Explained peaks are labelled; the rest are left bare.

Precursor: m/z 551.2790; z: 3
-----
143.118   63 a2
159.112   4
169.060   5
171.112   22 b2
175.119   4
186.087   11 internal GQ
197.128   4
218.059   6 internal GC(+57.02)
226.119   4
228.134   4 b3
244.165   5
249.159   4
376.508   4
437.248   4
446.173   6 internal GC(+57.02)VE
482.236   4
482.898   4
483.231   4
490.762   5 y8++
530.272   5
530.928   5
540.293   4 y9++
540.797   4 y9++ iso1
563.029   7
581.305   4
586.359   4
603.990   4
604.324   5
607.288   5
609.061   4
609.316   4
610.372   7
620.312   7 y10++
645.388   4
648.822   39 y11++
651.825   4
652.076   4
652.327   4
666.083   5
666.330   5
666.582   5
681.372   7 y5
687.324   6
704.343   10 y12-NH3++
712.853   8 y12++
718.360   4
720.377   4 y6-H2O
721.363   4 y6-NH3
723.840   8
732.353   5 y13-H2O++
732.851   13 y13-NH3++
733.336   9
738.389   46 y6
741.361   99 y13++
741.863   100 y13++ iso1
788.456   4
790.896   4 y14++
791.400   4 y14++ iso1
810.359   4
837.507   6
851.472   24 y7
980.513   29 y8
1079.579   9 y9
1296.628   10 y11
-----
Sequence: AVGQGC(+57.02)VEIGSQRYK
Certainty: 99%
PTMs: carbamidomethylation on C6; Precursor mass error: +0.2 ppm; Share of listed intensity explained: 76%; Cleavages seen: 10 of 14; Measured neutral mass: 1650.815 Da

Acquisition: Sample species: Homo sapiens. Conditions of this sample: strain: NB4; material: cells; medium: RPMI-1640; method: label-free nanoLC-MS/MS, Q Exactive, Top10 HCD. Digest: trypsin. Dissociation method: HCD.